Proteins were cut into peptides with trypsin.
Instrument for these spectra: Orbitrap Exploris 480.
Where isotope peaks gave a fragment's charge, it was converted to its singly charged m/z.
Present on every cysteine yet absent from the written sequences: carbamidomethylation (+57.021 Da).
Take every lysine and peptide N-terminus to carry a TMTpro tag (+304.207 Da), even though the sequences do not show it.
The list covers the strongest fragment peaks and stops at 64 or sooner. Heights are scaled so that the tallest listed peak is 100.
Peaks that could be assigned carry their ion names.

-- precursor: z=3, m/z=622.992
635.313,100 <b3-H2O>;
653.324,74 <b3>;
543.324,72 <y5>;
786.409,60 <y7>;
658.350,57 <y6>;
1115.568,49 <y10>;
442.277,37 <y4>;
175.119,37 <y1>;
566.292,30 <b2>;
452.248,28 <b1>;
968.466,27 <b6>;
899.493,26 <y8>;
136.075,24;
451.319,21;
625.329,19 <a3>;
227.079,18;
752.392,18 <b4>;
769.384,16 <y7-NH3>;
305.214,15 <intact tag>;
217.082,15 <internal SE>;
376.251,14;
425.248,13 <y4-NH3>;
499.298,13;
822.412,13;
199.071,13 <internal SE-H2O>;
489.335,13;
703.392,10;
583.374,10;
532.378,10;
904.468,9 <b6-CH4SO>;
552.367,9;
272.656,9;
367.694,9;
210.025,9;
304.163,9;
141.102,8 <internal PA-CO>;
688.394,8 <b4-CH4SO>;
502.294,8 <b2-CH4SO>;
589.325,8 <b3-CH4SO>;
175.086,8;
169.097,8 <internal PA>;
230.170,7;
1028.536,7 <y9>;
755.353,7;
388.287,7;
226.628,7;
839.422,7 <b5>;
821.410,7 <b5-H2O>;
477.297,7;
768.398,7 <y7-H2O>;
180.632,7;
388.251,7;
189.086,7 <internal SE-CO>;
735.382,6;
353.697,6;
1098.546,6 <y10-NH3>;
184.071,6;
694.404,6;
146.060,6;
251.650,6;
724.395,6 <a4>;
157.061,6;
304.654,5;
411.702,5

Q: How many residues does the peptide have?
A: Residue count: 14.

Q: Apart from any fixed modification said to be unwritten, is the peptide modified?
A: Yes. Mods: oxidation on M1.

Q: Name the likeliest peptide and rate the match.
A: M(ox)NSVSELQDTPAVR
Conf.: near certain, 99%

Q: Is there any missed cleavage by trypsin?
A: The peptide contains none.

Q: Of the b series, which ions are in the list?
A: b1, b2, b3, b4, b5 and b6.

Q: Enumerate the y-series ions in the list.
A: y1, y4, y5, y6, y7, y8, y9 and y10.

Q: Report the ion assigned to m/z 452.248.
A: At m/z 452.248: b1, corresponding to the first residue (M), charge 1+.